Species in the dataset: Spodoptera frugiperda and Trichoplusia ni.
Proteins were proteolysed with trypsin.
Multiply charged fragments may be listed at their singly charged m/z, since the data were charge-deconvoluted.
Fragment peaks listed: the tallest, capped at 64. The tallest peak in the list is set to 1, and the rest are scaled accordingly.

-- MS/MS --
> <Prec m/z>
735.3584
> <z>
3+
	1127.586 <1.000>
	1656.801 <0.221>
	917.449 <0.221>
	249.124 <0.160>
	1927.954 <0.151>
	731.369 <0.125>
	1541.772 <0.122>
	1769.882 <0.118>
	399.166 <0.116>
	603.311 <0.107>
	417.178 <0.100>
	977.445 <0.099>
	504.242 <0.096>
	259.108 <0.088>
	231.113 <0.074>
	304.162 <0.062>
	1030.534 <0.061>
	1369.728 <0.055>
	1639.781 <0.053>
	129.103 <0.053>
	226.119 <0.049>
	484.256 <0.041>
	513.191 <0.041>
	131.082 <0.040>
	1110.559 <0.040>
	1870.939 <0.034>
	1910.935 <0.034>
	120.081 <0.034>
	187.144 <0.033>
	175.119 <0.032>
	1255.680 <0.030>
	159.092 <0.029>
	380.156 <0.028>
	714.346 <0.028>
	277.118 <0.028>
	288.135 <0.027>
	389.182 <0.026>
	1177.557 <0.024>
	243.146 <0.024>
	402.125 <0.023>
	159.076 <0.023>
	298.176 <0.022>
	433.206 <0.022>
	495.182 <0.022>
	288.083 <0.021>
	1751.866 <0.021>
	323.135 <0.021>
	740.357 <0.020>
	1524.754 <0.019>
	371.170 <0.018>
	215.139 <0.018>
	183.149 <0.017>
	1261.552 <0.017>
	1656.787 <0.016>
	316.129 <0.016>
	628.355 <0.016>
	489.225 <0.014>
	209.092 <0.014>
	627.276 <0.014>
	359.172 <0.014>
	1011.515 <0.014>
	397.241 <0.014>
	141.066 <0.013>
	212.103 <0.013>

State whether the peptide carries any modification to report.
No, there is none to report.

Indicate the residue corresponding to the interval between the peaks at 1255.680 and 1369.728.
Gap 114.048: asparagine (N), residue mass 114.043.

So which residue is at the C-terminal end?
R, arginine.

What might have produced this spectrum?
EFGTIDGDNKPIWQVAEER - 0.99

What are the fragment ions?
ion	m/z
y1	175.119
y2	304.162
y3	433.206
y4	504.242
y5	603.311
y6	731.369
y7	917.449
y8	1030.534
y9	1127.586
y10	1255.680
y11	1369.728
y13	1541.772
y14	1656.801
y15	1769.882
y16	1870.939
y17	1927.954
b2	277.118
y6-NH3	714.346
y9-NH3	1110.559
y13-NH3	1524.754
y14-NH3	1639.781
y15-H2O	1751.866
y17-NH3	1910.935
b2-H2O	259.108
b3-H2O	316.129
b4-H2O	417.178
a2	249.124
GT-CO internal	131.082
GT-H2O internal	141.066
GT internal	159.076
TI-CO internal	187.144
TI internal	215.139
NK internal	243.146
DGD internal	288.083
DGDN internal	402.125
imm F	120.081
imm W	159.092

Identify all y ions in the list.
y1, y2, y3, y4, y5, y6, y7, y8, y9, y10, y11, y13, y14, y15, y16 and y17.

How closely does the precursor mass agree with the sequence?
Taking 735.3588 as the calculated m/z, the error equals -0.5 ppm.

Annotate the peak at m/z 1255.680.
m/z 1255.680 represents y10, namely the last 10 residues (KPIWQVAEER), charge 1+.